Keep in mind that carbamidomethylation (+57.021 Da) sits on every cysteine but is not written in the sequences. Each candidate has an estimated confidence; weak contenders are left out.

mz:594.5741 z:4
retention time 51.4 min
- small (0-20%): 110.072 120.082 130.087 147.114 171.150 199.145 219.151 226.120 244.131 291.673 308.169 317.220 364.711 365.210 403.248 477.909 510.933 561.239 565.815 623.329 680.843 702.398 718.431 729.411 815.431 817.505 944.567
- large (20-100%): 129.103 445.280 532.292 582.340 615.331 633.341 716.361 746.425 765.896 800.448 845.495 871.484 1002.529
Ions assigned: {"147.114": "y1", "317.220": "y3", "445.280": "y5", "582.340": "y6", "291.673": "y6(2+)", "729.411": "y7", "365.210": "y7(2+)", "800.448": "y8", "871.484": "y9", "1002.529": "y10", "680.843": "y13(2+)", "716.361": "y14(2+)", "477.909": "y14(3+)", "765.896": "y15(2+)", "510.933": "y15(3+)", "815.431": "y16(2+)", "615.331": "y18(3+)", "403.248": "b3", "532.292": "b4", "633.341": "b5", "746.425": "b6", "845.495": "b7", "944.567": "b8", "565.815": "b10(2+)", "623.329": "b11(2+)", "129.103": "y1-H2O", "130.087": "y1-NH3", "308.169": "b5-H2O(2+)", "364.711": "b6-H2O(2+)", "718.431": "a6", "171.150": "internal VV-CO", "199.145": "internal VV", "244.131": "internal DK", "110.072": "H immonium", "120.082": "F immonium"}
First choice: RFVETLVVADDKMAAFHGAGLK
ID confidence: firm, 99%
Other contenders: -
Molecular formula: C107H171N29O30S
Theoretical neutral mass: 2374.2467 Da
Intensity explained: 95%
Cleavages seen: 17 of 21
Organism: Homo sapiens
Measured neutral mass: 2374.267 Da
Order not shown by the fragments: R1-V3, G18-A19, G20-L21

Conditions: Source species: Homo sapiens. The peptide ions were fragmented by HCD.